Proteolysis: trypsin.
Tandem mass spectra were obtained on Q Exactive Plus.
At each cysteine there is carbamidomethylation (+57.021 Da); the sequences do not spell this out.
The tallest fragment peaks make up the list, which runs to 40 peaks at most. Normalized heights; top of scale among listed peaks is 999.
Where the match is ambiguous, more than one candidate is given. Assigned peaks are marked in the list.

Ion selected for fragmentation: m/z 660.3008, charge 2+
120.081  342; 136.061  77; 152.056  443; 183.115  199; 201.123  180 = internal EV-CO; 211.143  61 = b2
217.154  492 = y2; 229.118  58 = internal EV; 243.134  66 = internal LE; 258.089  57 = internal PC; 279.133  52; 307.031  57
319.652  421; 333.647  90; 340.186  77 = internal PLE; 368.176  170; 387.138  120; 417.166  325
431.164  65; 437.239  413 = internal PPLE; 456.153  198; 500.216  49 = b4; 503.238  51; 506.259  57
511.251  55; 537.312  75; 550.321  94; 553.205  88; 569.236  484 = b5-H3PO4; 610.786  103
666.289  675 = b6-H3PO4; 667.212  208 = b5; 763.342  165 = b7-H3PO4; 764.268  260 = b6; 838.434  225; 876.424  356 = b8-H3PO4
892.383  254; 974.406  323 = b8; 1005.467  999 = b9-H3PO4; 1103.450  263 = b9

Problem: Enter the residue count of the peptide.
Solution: 11 amino acid residues.

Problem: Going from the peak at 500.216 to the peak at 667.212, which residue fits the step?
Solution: The residue mass of serine (S) with phosphorylation is 166.998, which matches the gap of 166.996.

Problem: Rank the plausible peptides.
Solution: IPCES(ph)PPLEVV [highly likely]

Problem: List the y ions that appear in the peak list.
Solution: y2.

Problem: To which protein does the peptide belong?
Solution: Proliferation marker protein Ki-67 (MKI67, P46013), residues 2704 to 2714.